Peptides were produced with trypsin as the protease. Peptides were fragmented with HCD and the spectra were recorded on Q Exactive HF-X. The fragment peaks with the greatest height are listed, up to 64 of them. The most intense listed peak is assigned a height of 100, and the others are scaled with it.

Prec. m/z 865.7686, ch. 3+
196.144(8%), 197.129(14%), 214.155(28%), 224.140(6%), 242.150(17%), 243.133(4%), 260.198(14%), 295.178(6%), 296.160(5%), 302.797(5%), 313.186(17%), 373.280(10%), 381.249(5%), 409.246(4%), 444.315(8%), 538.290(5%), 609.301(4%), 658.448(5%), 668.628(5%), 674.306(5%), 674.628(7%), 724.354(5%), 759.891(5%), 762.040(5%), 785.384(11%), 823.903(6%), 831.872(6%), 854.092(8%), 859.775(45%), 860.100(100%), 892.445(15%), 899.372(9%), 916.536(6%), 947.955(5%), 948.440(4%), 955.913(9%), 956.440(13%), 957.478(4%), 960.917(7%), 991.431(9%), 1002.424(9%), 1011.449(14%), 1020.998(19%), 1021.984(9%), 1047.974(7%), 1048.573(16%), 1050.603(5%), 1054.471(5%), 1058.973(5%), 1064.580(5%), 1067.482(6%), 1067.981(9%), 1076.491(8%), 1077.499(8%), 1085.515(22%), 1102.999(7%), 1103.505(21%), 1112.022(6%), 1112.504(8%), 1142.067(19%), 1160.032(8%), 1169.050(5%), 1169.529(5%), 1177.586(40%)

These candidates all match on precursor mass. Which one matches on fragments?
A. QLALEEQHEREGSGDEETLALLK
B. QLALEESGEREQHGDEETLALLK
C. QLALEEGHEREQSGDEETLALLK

A
Ion matches (b and y): 15 for A, 13 for B and 13 for C.

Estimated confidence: secure, 99%
Assigned peaks:
mz,ion
260.198,y2
373.280,y3
444.315,y4
658.448,y6
916.536,y8
823.903,y15²⁺
892.445,y16²⁺
1020.998,y18²⁺
1085.515,y19²⁺
1142.067,y20²⁺
1177.586,y21²⁺
785.384,y21³⁺
242.150,b2
313.186,b3
1076.491,b19²⁺
1112.022,b20²⁺
947.955,y17-NH3²⁺
1169.050,y21-NH3²⁺
224.140,b2-H2O
295.178,b3-H2O
296.160,b3-NH3
409.246,b4-NH3
538.290,b5-NH3
609.301,b10-NH3²⁺
831.872,b15-NH3²⁺
960.917,b17-NH3²⁺
1011.449,b18-NH3²⁺
1067.482,b19-H2O²⁺
1067.981,b19-NH3²⁺
1102.999,b20-H2O²⁺
1103.505,b20-NH3²⁺
1160.032,b21-NH3²⁺
214.155,a2
859.775,precursor-H2O³⁺
860.100,precursor-NH3³⁺
243.133,int(LE)